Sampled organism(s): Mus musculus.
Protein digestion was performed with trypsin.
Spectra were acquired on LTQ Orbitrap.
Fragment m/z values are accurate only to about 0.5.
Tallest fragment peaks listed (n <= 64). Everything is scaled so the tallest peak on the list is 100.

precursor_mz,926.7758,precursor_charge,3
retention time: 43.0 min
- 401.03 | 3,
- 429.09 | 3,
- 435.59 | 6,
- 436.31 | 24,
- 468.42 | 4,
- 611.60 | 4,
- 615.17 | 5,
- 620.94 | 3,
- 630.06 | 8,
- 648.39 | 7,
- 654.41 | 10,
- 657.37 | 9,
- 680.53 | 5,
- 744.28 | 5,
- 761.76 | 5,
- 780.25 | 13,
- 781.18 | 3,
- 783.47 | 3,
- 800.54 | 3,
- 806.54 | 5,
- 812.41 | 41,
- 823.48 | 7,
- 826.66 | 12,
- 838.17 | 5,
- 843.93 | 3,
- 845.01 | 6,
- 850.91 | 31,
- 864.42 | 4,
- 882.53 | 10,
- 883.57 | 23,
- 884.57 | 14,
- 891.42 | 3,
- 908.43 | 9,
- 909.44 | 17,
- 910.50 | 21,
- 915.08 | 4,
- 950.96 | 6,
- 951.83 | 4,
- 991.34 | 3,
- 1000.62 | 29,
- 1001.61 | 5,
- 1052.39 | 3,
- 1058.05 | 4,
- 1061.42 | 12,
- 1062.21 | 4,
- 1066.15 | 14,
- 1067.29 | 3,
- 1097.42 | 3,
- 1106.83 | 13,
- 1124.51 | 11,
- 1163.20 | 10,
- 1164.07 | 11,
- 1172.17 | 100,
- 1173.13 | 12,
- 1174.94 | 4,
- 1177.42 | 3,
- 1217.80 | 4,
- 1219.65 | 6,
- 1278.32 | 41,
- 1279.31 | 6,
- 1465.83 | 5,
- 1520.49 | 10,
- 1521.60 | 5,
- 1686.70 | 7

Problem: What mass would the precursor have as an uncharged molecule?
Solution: Multiplying (m/z − 1.00728) by 3 gives a neutral mass of 2777.306 Da.

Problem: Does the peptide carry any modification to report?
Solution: Yep: a heavy SILAC label on K8, a heavy SILAC label on K14 and a heavy SILAC label on K24.

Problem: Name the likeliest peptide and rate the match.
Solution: IDDPTDSK[Label:13C(6)]PEDWDK[Label:13C(6)]PEHIPDPDAK[Label:13C(6)]
Chance of being right: 99%

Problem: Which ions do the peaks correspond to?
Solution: [(1172.17, "b20++"), (1278.32, "b22++"), (812.41, "y21+++"), (850.91, "y22+++"), (1000.62, "b17-H2O++"), (436.31, "y4"), (1066.15, "b18++"), (780.25, "y13++ or y20+++"), (1061.42, "y18++"), (1124.51, "y10"), (1520.49, "b13"), (1163.20, "b20-H2O++"), (657.37, "b6"), (630.06, "y11++"), (648.39, "y6"), (950.96, "y16++"), (1219.65, "b11"), (1521.60, "b13 M+1"), (744.28, "b7"), (838.17, "y14++")]

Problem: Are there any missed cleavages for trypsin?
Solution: No, none.